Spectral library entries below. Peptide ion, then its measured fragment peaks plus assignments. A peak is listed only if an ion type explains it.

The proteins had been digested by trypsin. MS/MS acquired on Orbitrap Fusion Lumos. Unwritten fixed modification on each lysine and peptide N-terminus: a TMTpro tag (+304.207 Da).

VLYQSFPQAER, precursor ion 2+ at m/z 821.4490
175.12 37 y1
201.09 4 AE internal
226.12 15 PQ internal
292.13 3 YQ internal
297.15 9 PQA internal
304.16 6 y2
305.21 28 whole tag
358.17 4 y3-NH3
375.20 9 y3
376.29 42 a1
404.28 100 b1
405.21 3 LYQ internal
426.20 11 PQAE internal
489.37 5 a2
517.37 52 b2
583.28 32 y5-NH3
600.31 44 y5
652.43 5 a3
680.43 29 b3
730.35 6 y6-NH3
747.38 19 y6
808.49 29 b4
812.45 14 prec-H2O^2+
812.94 10 prec-NH3^2+
834.41 33 y7
877.51 12 b5-H2O
895.52 27 b5
944.45 4 y8-H2O
945.43 6 y8-NH3
962.47 32 y8
1014.59 15 a6
1024.58 18 b6-H2O
1042.59 29 b6
1125.53 56 y9
1238.61 100 y10
1267.70 4 b8
Match probability: 99%

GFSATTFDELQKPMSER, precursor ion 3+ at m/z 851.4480
175.12 22 y1
305.21 31 whole tag
362.24 20 b1
481.31 10 a2
509.30 24 b2
596.34 19 b3
602.26 13 y5-NH3
619.29 100 y5
646.87 14 y8^2+
667.37 27 b4
711.39 50 y9^2+
768.42 22 b5
803.49 8 ELQK internal
845.77 17 prec-NH3^3+
869.47 18 b6
967.52 22 b12^2+
1016.53 8 b7
1051.59 20 y6
1131.56 35 b8
1179.64 22 y7
1189.60 23 b16^2+
1260.61 20 b9
1292.72 8 y8
1421.77 21 y9
1501.73 10 b11
1536.79 22 y10
1683.86 16 y11
1784.90 13 y12
1885.94 12 y13
Match probability: 99%

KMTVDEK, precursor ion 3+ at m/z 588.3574
305.21 61 whole tag
369.26 21 b1^2+
434.78 16 b2^2+
451.32 100 y1
485.31 52 b3^2+
580.36 61 y2
592.35 66 b5^2+
656.88 36 b6^2+
695.39 60 y3
794.46 54 y4
895.50 40 y5
1026.56 76 y6
1183.70 30 b5
Match probability: 99%

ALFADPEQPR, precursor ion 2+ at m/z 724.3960
175.12 2 y1
227.10 1 PE internal
255.14 4 y2-NH3
272.17 4 y2
305.21 3 whole tag
348.26 2 a1
355.16 5 PEQ internal
376.25 9 b1
383.20 2 y3-NH3
400.23 8 y3
461.34 1 a2
489.33 6 b2
609.30 4 y5-NH3
626.32 100 y5
636.40 5 b3
707.44 3 b4
812.39 1 y7
822.47 29 b5
959.46 3 y8
1048.56 2 b7
1072.54 3 y9
1176.62 1 b8
Match probability: 99%

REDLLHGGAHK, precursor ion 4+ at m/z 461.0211
110.07 30 H immonium
294.69 21 y2^2+
305.21 37 whole tag
353.20 33 b3^2+
387.23 13 y5^2+
451.32 100 y1
466.28 19 b5^2+
563.33 36 b7^2+
591.83 26 b8^2+
627.35 16 b9^2+
705.39 7 b3
Match probability: 99%